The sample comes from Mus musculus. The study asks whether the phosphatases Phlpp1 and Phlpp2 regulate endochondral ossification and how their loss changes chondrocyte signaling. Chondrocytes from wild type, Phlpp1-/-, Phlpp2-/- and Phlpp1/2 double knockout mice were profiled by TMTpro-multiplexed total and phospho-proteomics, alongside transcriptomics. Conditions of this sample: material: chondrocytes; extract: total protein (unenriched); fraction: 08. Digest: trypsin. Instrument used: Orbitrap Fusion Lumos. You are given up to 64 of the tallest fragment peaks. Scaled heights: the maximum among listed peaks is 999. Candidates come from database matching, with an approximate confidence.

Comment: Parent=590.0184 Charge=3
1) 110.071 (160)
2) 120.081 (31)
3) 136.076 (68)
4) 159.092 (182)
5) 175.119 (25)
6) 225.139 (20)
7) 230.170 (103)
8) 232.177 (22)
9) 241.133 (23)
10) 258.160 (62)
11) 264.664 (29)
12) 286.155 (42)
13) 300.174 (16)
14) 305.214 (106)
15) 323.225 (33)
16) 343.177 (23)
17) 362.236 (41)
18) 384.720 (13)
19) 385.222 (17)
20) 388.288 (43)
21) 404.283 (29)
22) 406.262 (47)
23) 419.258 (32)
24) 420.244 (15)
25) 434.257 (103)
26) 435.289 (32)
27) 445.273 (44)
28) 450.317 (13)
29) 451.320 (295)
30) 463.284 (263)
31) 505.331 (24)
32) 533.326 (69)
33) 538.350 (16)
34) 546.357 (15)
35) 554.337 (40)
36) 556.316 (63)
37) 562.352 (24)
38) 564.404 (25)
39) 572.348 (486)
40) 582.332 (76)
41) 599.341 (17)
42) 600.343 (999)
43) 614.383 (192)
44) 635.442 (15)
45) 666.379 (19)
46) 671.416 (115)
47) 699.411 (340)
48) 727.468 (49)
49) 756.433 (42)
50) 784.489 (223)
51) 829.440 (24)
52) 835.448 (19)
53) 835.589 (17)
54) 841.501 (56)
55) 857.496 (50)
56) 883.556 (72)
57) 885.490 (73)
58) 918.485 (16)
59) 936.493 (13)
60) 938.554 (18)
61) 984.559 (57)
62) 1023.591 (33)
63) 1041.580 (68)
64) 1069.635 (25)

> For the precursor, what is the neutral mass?
First m/z − 1.00728, then × 3: 1767.033 Da.

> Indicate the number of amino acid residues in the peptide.
Its length is 10 residues.

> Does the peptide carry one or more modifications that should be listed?
Reportable modification: yes; a TMTpro tag on the N-terminus and a TMTpro tag on K10.

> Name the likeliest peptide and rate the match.
[TMTpro]-GTHVWVGLYK[TMTpro] (0.99)

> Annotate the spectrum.
110.07: imm H
136.08: imm Y
159.09: imm W
258.16: internal-VW-CO
286.16: internal-VW
305.21: whole tag
343.18: internal-WVG
362.24: b1
385.22: internal-VWV
435.29: a2
445.27: b2-H2O
451.32: y1
463.28: b2
572.35: a3
582.33: b3-H2O
600.34: b3
614.38: y2
671.42: a4
699.41: b4
727.47: y3
784.49: y4
857.50: a5
883.56: y5
885.49: b5
984.56: b6
1041.58: b7
1069.64: y6

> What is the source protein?
Collagen alpha-1(X) chain (Col10a1, Q05306), residues 607 to 616.

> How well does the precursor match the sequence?
Calculation gives m/z 590.0182, hence an error of +0.3 ppm.

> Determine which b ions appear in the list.
b1, b2, b3, b4, b5, b6 and b7.